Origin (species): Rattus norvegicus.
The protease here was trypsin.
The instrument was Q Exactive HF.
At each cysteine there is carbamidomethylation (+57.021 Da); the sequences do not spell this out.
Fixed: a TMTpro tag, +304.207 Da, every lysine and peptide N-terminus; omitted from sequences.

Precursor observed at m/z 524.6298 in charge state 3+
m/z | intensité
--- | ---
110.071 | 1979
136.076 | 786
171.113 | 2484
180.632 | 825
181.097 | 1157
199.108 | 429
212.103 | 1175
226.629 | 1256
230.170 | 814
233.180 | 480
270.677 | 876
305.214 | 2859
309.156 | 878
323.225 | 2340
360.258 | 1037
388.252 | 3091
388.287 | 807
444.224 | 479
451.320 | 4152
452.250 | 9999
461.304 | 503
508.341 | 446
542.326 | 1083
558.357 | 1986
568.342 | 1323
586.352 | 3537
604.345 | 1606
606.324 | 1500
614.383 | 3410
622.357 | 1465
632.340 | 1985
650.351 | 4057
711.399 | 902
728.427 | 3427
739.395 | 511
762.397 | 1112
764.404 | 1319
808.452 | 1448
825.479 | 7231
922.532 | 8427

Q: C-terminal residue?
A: K (lysine).

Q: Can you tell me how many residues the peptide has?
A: It contains 8 residues.

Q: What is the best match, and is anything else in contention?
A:
* M[Oxidation]PTPPNYK - very high, 99%

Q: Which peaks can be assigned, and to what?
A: 452.250: b1, 922.532: y5, 825.479: y4, 451.320: y1, 650.351: b3, 586.352: b3-CH4SO, 728.427: y3, 614.383: y2, 305.214: whole tag, 171.113: int. PT-CO, 632.340: b3-H2O, 622.357: a3, 808.452: y4-NH3, 212.103: int. PN, 181.097: int. PT-H2O, 711.399: y3-NH3, 309.156: int. PPN, 136.076: Imm-Y, 199.108: int. PT

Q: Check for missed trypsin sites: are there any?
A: Missed sites: 0.

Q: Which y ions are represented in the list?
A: y1, y2, y3, y4 and y5.

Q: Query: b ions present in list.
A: b1 and b3.